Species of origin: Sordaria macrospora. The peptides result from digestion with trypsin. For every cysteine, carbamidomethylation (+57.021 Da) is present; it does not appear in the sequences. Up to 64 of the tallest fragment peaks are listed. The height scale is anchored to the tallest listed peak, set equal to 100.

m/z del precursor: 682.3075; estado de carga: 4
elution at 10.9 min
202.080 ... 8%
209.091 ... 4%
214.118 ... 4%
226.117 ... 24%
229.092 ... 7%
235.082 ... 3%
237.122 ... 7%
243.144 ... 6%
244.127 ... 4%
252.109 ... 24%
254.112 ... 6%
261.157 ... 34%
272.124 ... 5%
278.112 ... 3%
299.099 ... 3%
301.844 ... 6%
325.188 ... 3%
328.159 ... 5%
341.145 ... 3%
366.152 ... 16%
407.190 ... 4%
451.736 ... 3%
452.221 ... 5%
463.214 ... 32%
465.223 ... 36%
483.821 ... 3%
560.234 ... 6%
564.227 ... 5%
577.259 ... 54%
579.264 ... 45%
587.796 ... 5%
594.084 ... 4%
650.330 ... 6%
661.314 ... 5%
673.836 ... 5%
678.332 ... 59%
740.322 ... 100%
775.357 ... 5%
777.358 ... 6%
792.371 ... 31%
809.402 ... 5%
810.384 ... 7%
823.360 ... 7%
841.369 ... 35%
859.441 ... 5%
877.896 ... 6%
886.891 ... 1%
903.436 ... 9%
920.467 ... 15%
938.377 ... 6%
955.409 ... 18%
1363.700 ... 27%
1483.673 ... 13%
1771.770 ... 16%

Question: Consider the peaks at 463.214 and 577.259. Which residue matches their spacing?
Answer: Difference 114.045, in line with asparagine (N) (residue mass 114.043).

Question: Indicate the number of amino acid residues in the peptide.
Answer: Residue count: 24.

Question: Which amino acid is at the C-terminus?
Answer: Lysine, K.

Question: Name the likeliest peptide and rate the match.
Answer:
* HNNVNVNKPSSYESSNNTYNSDNK (high)

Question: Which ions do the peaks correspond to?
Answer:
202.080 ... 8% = ?
209.091 ... 4% = ?
214.118 ... 4% = int(NV)
226.117 ... 24% = ?
229.092 ... 7% = int(NN)
235.082 ... 3% = b2-NH3
237.122 ... 7% = ?
243.144 ... 6% = y2-H2O
244.127 ... 4% = y2-NH3
252.109 ... 24% = b2
254.112 ... 6% = int(PSS-H2O)
261.157 ... 34% = y2
272.124 ... 5% = int(PSS)
278.112 ... 3% = int(YN)
299.099 ... 3% = ?
301.844 ... 6% = ?
325.188 ... 3% = ?
328.159 ... 5% = int(NNV)
341.145 ... 3% = ?
366.152 ... 16% = b3
407.190 ... 4% = ?
451.736 ... 3% = b8-H2O^2
452.221 ... 5% = b12^3
463.214 ... 32% = y4
465.223 ... 36% = b4
483.821 ... 3% = ?
560.234 ... 6% = y5-NH3
564.227 ... 5% = int(PSSYE)
577.259 ... 54% = y5
579.264 ... 45% = b5
587.796 ... 5% = ?
594.084 ... 4% = ?
650.330 ... 6% = ?
661.314 ... 5% = b6-NH3
673.836 ... 5% = ?
678.332 ... 59% = b6
740.322 ... 100% = y6
775.357 ... 5% = b7-NH3
777.358 ... 6% = b14-NH3^2
792.371 ... 31% = b7
809.402 ... 5% = ?
810.384 ... 7% = ?
823.360 ... 7% = y7-H2O
841.369 ... 35% = y7
859.441 ... 5% = ?
877.896 ... 6% = b16-NH3^2
886.891 ... 1% = ?
903.436 ... 9% = b8-NH3
920.467 ... 15% = b8
938.377 ... 6% = y8-NH3
955.409 ... 18% = y8
1363.700 ... 27% = ?
1483.673 ... 13% = b13
1771.770 ... 16% = ?

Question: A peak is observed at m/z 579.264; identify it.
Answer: m/z 579.264 is b5: the first 5 residues (HNNVN), charge 1+.

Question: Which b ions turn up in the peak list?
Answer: b2, b3, b4, b5, b6, b7, b8, b12 and b13.

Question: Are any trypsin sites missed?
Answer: No.

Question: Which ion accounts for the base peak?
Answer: m/z 740.322 is due to y6, that is, the last 6 residues (YNSDNK), charge 1+.